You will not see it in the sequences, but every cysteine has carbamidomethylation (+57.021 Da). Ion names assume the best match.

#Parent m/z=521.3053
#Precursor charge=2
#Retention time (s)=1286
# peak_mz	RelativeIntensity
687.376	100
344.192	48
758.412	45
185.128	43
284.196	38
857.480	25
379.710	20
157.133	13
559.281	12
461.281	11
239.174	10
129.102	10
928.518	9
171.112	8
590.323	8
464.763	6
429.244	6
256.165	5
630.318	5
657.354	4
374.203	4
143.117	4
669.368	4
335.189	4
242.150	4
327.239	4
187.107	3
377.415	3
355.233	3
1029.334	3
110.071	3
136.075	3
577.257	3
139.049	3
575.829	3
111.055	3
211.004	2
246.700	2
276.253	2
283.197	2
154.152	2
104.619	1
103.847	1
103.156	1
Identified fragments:
y4 461.28
y5 590.32
y6 687.38
y6^2 344.19
y7 758.41
y7^2 379.71
y8 857.48
y8^2 429.24
y9 928.52
y9^2 464.76
b2 185.13
b3 284.20
b4 355.23
y1-H2O 129.10
y6-H2O 669.37
y6-H2O^2 335.19
a2 157.13
a4 327.24
internal AV-CO 143.12
internal AV 171.11
internal AVA 242.15
ID: LAVAPEGTRK, 99%
PTMs: none; Elemental formula: C45H80N14O14; Calculated mass: 1040.5978 Da; Bond coverage: 6 of 9; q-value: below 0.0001; Protein: Phospholipid/glycerol acyltransferase (Fjoh_2802, A5FG43); Species: Flavobacterium johnsoniae; Residues the ladder does not order: G7-K10

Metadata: The sample comes from Flavobacterium johnsoniae UW101. Sample conditions: strain: UW101; extract: SDS-PAGE gel bands, trypsin digest. The peptides come from proteins digested with trypsin. The experiment used Orbitrap Fusion Lumos as its mass spectrometer.